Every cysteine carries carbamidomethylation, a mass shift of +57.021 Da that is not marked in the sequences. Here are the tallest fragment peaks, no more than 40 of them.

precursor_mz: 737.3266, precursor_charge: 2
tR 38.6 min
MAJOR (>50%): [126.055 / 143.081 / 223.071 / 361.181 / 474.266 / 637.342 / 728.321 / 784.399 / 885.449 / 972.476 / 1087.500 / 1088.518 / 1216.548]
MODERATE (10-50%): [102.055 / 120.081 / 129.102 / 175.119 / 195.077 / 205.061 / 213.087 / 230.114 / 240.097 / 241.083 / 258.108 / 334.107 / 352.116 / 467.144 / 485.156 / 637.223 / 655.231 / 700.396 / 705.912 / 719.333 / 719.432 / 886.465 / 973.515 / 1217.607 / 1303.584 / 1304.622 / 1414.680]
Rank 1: [Acetyl]-QSEDSTFYLGER
Reliability: high
PTMs: acetylation on the N-terminus
Molecular formula: C63H92N16O25
Mass error: -2.2 ppm
Explained intensity: 55%
From protein: Ceruloplasmin (CP, P00450)
Residues: 721-732
Protein's organism: Homo sapiens
Observed mass: 1472.639 Da
Stretches of unproven order: F7-Y8, G10-E11
Annotated peaks: 102.055 [imm. E] | 120.081 [imm. F] | 143.081 [a1] | 175.119 [y1] | 230.114 [a2] | 240.097 [b2-18] | 241.083 [b2-17] | 258.108 [b2] | 361.181 [y3] | 474.266 [y4] | 485.156 [b4-17] | 728.321 [prec-18(2+)] | 784.399 [y6] | 885.449 [y7] | 972.476 [y8] | 1087.500 [y9] | 1216.548 [y10] | 1303.584 [y11]

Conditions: Species sampled: Homo sapiens. Digestion was done with trypsin. Tandem mass spectra were obtained by HCD.